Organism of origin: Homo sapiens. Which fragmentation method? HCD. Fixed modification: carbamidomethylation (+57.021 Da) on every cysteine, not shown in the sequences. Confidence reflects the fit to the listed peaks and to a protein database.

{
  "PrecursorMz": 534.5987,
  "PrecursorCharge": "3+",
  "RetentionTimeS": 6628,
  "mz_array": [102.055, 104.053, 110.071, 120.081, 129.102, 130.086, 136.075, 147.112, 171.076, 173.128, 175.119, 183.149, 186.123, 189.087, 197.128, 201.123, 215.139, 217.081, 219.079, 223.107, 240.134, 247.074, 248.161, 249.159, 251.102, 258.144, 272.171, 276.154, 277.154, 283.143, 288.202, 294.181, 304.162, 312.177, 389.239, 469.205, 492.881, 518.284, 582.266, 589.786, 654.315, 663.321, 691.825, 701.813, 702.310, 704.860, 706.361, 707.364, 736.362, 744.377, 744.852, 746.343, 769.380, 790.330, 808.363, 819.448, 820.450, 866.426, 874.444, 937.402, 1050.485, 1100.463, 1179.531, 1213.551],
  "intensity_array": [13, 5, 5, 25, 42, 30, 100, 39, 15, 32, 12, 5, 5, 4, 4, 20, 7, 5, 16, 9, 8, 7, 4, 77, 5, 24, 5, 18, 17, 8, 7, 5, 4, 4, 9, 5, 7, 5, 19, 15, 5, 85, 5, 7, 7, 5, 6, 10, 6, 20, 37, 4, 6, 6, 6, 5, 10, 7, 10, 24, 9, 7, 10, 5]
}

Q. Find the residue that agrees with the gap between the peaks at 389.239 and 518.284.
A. They sit 129.045 apart, and that matches glutamate (E) (residue mass 129.043).

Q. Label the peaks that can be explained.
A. 147.112 = y1, 276.154 = y2, 389.239 = y3, 518.284 = y4, 744.377 = y6, 589.786 = y9²⁺, 663.321 = y10²⁺, 744.852 = y11²⁺, 277.154 = b2, 1213.551 = b9, 129.102 = y1-H2O, 130.086 = y1-NH3, 258.144 = y2-H2O, 654.315 = y10-H2O²⁺, 249.159 = a2, 582.266 = int(FYRD), 102.055 = imm. E, 120.081 = imm. F, 136.075 = imm. Y

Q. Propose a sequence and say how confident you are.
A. LYFYRDPEEIEK 0.99

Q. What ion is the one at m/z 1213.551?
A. That peak, m/z 1213.551, is b9: the first 9 residues (LYFYRDPEE), charge 1+.

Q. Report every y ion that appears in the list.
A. y1, y2, y3, y4, y6, y9, y10 and y11.